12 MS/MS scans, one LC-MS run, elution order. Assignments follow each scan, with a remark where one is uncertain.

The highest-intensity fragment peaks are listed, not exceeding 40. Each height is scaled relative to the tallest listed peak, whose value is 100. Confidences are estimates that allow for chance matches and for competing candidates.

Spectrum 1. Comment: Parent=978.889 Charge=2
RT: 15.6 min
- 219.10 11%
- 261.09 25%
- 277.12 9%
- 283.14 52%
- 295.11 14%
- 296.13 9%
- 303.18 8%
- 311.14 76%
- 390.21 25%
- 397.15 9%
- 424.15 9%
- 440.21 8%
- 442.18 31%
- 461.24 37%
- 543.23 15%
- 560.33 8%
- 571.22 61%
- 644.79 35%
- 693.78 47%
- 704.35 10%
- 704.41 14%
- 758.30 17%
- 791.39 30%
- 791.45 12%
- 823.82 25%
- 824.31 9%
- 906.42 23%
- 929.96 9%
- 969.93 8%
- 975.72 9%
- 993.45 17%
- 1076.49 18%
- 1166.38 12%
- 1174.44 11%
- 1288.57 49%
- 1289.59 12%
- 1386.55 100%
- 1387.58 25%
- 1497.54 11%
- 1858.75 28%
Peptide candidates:
1. FYMEPDT[Phospho]SDSGSVASGAR | very likely, 90%
2. FYMEPDTS[Phospho]DSGSVASGAR | long shot, 10%
The doubt is over which residue is modified.
Formula: C78H118N21O34PS | Bonds covered: 9 of 17
Annotation under the best match: [(283.14, "a2"), (303.18, "y3"), (311.14, "b2"), (390.21, "y4"), (424.15, "internal YME"), (442.18, "b3"), (461.24, "y5"), (571.22, "b4"), (644.79, "y14-H3PO4++"), (693.78, "y14++"), (758.30, "y15++"), (791.39, "y9"), (823.82, "y16++"), (906.42, "y10"), (993.45, "y11"), (1076.49, "y12-H3PO4"), (1166.38, "b9"), (1288.57, "y14-H3PO4"), (1386.55, "y14")]

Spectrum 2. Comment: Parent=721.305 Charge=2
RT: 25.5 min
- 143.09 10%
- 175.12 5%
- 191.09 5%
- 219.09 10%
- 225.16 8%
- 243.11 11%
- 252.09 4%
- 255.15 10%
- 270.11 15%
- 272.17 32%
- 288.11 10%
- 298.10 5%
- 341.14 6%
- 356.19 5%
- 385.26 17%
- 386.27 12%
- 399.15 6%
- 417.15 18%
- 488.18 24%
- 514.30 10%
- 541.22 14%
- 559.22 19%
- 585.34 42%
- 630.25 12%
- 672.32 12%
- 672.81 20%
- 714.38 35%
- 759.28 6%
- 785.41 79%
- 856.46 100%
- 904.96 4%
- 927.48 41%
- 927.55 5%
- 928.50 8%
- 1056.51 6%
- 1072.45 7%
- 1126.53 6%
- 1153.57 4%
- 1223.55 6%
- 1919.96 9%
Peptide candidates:
1. S[Phospho]MSEAAAEAELPR | likely, 70%
2. SMS[Phospho]EAAAEAELPR | long shot, 30%
The doubt is over which residue is modified.
Annotation under the best match: [(175.12, "y1"), (255.15, "y2-NH3"), (272.17, "y2"), (385.26, "y3"), (417.15, "b4-H3PO4"), (488.18, "b5-H3PO4"), (514.30, "y4"), (559.22, "b6-H3PO4"), (585.34, "y5"), (630.25, "b7-H3PO4"), (672.32, "p-H3PO4++"), (714.38, "y6"), (785.41, "y7"), (856.46, "y8"), (927.48, "y9"), (1056.51, "y10"), (1072.45, "b11-H3PO4"), (1126.53, "y11-NH3")]

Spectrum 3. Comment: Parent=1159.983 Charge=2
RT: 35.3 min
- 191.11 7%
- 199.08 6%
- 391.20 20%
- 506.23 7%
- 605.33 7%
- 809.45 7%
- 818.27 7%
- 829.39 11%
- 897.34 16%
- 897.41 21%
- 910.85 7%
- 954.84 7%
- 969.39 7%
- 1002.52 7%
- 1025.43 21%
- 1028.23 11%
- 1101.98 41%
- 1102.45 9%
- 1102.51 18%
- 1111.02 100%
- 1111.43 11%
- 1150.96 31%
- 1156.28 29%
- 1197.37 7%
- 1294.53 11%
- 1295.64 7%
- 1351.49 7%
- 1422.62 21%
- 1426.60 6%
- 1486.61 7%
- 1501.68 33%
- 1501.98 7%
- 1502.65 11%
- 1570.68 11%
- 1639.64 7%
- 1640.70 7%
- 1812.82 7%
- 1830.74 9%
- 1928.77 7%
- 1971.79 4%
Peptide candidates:
1. TVFSESS[Phospho]PELHGAPMYDSER | toss-up, 50%
2. T[Phospho]VFSESSPELHGAPMYDSER | long shot, 20%
3. TVFS[Phospho]ESSPELHGAPMYDSER | long shot, 15%
4. TVFSES[Phospho]SPELHGAPMYDSER | long shot, 5%
The doubt is over which residue is modified.
Annotation under the best match: [(391.20, "y3"), (506.23, "y4"), (897.34, "b8-H2O"), (1025.43, "y9"), (1111.02, "p-H3PO4++"), (1294.53, "b11"), (1422.62, "b13"), (1501.68, "y13"), (1570.68, "y14-H3PO4"), (1928.77, "b17"), (1971.79, "y17")]

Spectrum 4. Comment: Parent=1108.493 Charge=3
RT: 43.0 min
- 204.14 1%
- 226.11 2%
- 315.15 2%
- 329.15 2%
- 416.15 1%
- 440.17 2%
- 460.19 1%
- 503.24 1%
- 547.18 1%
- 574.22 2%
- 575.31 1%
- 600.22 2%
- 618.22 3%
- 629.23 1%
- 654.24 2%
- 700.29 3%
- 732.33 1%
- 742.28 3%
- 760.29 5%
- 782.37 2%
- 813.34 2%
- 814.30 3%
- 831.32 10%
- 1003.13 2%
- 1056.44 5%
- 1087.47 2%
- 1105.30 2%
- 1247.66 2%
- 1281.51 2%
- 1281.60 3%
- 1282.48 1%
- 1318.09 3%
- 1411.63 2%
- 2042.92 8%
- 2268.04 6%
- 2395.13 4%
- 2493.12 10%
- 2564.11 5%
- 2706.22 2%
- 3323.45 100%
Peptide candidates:
1. AMDGQDAAAPQPGAPPHPSS[Phospho]PLTQQAM[Oxidation]ELEGK | likely, 70%
2. AMDGQDAAAPQPGAPPHPS[Phospho]SPLTQQAM[Oxidation]ELEGK | long shot, 15%
3. AMDGQDAAAPQPGAPPHPSSPLT[Phospho]QQAM[Oxidation]ELEGK | long shot, 5%
The doubt is over which residue is modified.
Annotation under the best match: [(575.31, "y5"), (600.22, "b6-H2O"), (618.22, "b6"), (742.28, "b8-H2O"), (760.29, "b8"), (813.34, "b9-H2O"), (814.30, "b9-NH3"), (831.32, "b9"), (1056.44, "b11"), (1087.47, "b22++"), (1318.09, "y25++"), (2042.92, "y18"), (2268.04, "y21"), (2395.13, "y23-H3PO4"), (2493.12, "y23"), (2706.22, "y26"), (3323.45, "p")]

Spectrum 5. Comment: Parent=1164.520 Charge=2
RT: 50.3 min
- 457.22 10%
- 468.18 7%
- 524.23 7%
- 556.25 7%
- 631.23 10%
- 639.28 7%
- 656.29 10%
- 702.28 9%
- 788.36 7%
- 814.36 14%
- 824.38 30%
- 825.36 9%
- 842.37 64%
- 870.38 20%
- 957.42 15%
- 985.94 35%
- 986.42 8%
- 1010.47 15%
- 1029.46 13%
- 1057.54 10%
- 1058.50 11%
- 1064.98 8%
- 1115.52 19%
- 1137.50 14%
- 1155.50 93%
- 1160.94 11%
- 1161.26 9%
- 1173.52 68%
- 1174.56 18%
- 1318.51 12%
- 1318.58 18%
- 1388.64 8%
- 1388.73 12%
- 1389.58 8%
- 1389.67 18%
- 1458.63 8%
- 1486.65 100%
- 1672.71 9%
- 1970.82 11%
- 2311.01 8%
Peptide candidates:
1. AQASPSGGWPAYPTSPAAYGS[Phospho]PK | likely, 80%
2. AQASPSGGWPAYPTSPAAY[Phospho]GSPK | long shot, 20%
The doubt is over which residue is modified.
Annotation under the best match: [(468.18, "y4"), (639.28, "b8-NH3"), (656.29, "b8"), (702.28, "y6"), (824.38, "b9-H2O"), (825.36, "b9-NH3"), (842.37, "b9"), (870.38, "y8"), (957.42, "y9"), (985.94, "y19++"), (1010.47, "b11"), (1029.46, "y20++"), (1057.54, "y11-H3PO4"), (1064.98, "y21++"), (1115.52, "p-H3PO4++"), (1137.50, "y11-H2O"), (1155.50, "y11"), (1173.52, "b12"), (1318.58, "y12"), (1486.65, "y14"), (1672.71, "y15")]

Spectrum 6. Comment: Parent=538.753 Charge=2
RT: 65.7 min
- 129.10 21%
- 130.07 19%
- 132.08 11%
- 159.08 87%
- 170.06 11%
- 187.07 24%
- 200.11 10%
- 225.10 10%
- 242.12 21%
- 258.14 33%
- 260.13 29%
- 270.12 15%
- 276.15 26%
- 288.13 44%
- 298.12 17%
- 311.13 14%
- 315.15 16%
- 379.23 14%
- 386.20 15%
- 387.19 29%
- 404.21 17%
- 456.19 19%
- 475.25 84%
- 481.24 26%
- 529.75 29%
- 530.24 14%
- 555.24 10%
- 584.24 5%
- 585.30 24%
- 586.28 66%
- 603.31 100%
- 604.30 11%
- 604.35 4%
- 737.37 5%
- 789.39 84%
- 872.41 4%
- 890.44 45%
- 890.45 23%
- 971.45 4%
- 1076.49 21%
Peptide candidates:
1. DATWQAQEK | near certain, 99%
Formula: C46H69N13O17 | Bonds covered: 7 of 8
Annotation: [(187.07, "b2"), (258.14, "y2-H2O"), (276.15, "y2"), (315.15, "internal WQ"), (386.20, "y3-H2O"), (387.19, "y3-NH3"), (404.21, "y3"), (456.19, "b4-H2O"), (475.25, "y4"), (481.24, "y8++"), (529.75, "p-H2O++"), (530.24, "p-NH3++"), (584.24, "b5-H2O"), (585.30, "y5-H2O"), (586.28, "y5-NH3"), (603.31, "y5"), (789.39, "y6"), (890.44, "y7")]

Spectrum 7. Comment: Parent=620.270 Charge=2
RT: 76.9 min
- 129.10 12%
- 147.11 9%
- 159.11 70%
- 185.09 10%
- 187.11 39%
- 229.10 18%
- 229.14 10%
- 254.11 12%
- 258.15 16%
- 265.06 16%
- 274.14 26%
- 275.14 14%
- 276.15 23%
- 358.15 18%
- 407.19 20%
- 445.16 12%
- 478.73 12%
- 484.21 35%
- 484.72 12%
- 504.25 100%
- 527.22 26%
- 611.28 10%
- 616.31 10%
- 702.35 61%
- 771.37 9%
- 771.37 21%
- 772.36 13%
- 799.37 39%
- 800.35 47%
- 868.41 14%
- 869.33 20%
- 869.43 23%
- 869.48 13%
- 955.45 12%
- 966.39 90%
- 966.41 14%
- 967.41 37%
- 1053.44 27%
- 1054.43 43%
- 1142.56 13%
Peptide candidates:
1. SVSPS[Phospho]PTPMEK | near certain, 99%
Formula: C49H83N12O21PS | Bonds covered: 8 of 10
Annotation: [(147.11, "y1"), (159.11, "a2"), (187.11, "b2"), (258.15, "y2-H2O"), (265.06, "internal PS[Phospho]"), (274.14, "b3"), (276.15, "y2"), (407.19, "y3"), (504.25, "y4"), (527.22, "y9++"), (611.28, "p-H2O++"), (702.35, "y6"), (771.37, "y7-H3PO4"), (869.33, "y7"), (955.45, "y9-H3PO4"), (966.41, "y8"), (1053.44, "y9")]

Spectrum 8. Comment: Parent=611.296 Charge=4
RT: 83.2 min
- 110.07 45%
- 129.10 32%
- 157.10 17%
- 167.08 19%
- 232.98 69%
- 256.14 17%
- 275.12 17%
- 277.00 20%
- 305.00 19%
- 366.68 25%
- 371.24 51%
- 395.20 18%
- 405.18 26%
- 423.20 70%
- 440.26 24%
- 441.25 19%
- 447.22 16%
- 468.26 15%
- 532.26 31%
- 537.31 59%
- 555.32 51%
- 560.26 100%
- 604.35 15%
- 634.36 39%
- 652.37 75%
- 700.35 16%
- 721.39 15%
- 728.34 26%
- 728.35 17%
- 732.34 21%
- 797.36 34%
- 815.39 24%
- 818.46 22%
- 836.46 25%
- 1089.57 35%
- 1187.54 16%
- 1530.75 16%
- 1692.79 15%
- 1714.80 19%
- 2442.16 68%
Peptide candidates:
1. [Acetyl]-AATHHPASPTGGKPSSPSPPS[Phospho]PVR | likely, 65%
2. [Acetyl]-AATHHPASPTGGKPSS[Phospho]PSPPSPVR | long shot, 15%
3. [Acetyl]-AATHHPASPTGGKPSSPS[Phospho]PPSPVR | long shot, 10%
The doubt is over which residue is modified.
Annotation under the best match: [(110.07, "Imm-H"), (157.10, "a2"), (167.08, "b2-H2O"), (366.68, "y6++"), (371.24, "y3"), (395.20, "a4"), (405.18, "b4-H2O"), (423.20, "b4"), (440.26, "y4-H3PO4"), (532.26, "a5"), (537.31, "y5-H3PO4"), (560.26, "b5"), (634.36, "y6-H3PO4"), (700.35, "a7"), (721.39, "y7-H3PO4"), (728.35, "b7"), (732.34, "y6"), (797.36, "b8-H2O"), (815.39, "b8"), (818.46, "y8-H3PO4"), (1089.57, "y11-H3PO4"), (1187.54, "y11"), (1530.75, "y15"), (1692.79, "b18-H2O"), (1714.80, "y17"), (2442.16, "p")]

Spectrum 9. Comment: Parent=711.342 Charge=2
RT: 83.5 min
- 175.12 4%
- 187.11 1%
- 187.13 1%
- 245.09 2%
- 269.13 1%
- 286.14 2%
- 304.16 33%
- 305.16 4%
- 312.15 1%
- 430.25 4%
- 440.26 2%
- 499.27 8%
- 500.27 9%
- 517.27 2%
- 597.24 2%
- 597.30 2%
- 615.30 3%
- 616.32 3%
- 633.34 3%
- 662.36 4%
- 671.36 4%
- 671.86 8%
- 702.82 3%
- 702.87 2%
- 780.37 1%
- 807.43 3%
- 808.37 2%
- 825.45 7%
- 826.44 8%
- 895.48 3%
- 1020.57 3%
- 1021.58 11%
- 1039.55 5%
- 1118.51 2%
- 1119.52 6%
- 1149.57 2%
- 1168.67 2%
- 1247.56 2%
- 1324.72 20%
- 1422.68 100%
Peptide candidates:
1. SVSRS[Phospho]PLPVDER | likely, 70%
2. SVS[Phospho]RSPLPVDER | long shot, 15%
The doubt is over which residue is modified.
Annotation under the best match: [(175.12, "y1"), (187.11, "b2"), (304.16, "y2"), (312.15, "internal PVD"), (597.24, "b5"), (597.30, "y5-H2O"), (615.30, "y5"), (662.36, "p-H3PO4++"), (702.82, "p-NH3++"), (807.43, "y7-H2O"), (825.45, "y7"), (1118.51, "b10"), (1149.57, "b11-H3PO4"), (1247.56, "b11")]

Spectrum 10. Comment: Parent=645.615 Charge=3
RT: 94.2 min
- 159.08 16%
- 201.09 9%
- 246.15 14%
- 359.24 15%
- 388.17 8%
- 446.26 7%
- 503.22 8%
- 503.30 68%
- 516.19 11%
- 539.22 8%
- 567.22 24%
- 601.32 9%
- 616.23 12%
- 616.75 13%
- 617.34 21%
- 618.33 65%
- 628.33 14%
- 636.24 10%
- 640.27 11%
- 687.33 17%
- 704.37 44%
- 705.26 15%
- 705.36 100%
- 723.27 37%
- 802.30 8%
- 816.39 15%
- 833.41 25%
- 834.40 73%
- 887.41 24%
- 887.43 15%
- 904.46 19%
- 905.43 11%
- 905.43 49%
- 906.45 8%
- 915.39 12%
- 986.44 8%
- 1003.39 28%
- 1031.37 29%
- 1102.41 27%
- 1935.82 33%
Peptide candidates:
1. DAQDHSS[Phospho]PLAESNGSLAR | toss-up, 60%
2. DAQDHS[Phospho]SPLAESNGSLAR | long shot, 30%
The doubt is over which residue is modified.
Annotation under the best match: [(159.08, "a2"), (201.09, "internal AE"), (359.24, "y3"), (503.30, "y5"), (516.19, "b9++"), (539.22, "a5"), (567.22, "b5"), (616.23, "b11++"), (617.34, "y6"), (636.24, "b6-H2O"), (687.33, "y7-NH3"), (704.37, "y7"), (723.27, "b7-H3PO4"), (816.39, "y8-NH3"), (833.41, "y8"), (887.43, "y9-NH3"), (904.46, "y9"), (1003.39, "a9"), (1031.37, "b9"), (1102.41, "b10")]

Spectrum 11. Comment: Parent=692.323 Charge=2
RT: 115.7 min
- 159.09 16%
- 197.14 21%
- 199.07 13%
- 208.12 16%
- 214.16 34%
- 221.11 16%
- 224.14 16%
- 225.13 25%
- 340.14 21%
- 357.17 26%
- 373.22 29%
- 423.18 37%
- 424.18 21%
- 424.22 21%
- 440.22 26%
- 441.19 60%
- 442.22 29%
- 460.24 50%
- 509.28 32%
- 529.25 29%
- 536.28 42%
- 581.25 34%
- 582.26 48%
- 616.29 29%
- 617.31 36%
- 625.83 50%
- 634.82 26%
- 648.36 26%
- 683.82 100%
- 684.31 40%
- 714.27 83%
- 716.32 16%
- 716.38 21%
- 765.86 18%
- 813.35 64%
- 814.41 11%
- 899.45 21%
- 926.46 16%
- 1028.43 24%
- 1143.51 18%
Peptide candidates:
1. QLDTLVSS[Phospho]PSEK | likely, 80%
2. QLDTLVS[Phospho]SPSEK | long shot, 5%
The doubt is over which residue is modified.
Annotation under the best match: [(224.14, "b2-H2O"), (225.13, "b2-NH3"), (340.14, "b3-NH3"), (357.17, "b3"), (441.19, "b4-NH3"), (460.24, "y4"), (529.25, "y5-H3PO4"), (616.29, "y6-H3PO4"), (683.82, "p-NH3++"), (714.27, "y6"), (813.35, "y7")]

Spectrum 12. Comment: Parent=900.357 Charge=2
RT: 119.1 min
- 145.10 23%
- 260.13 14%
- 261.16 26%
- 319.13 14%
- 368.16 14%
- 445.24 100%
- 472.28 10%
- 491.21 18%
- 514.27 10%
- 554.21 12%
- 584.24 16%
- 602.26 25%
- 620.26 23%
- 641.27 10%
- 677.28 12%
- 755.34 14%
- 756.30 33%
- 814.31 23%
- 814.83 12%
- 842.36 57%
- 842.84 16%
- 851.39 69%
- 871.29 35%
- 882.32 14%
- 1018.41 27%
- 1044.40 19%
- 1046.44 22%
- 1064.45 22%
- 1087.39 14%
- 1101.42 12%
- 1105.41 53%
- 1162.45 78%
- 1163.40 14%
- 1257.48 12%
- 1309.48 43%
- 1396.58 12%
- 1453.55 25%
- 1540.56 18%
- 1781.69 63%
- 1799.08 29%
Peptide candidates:
1. TASSGSFGSFDGSS[Phospho]PSNK | very likely, 85%
2. TASSGSFGSFDGS[Phospho]SPSNK | long shot, 10%
The doubt is over which residue is modified.
Formula: C71H107N20O33P | Bonds covered: 9 of 17
Annotation under the best match: [(260.13, "b3"), (261.16, "y2"), (445.24, "y4"), (491.21, "b6"), (620.26, "b7-H2O"), (677.28, "b8-H2O"), (756.30, "y7"), (814.31, "y16++"), (1064.45, "y11-H3PO4"), (1105.41, "y10"), (1162.45, "y11"), (1257.48, "b14-H3PO4"), (1453.55, "y14")]

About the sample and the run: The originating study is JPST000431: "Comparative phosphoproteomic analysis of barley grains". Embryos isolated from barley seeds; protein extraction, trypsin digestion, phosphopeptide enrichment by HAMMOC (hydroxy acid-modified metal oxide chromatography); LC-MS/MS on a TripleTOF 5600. Recorded for this sample: organism: Hordeum vulgare; material: seed embryo; extract: phosphopeptide enrichment (HAMMOC). Proteins were digested with trypsin. Instrument for these spectra: TripleTOF 5600.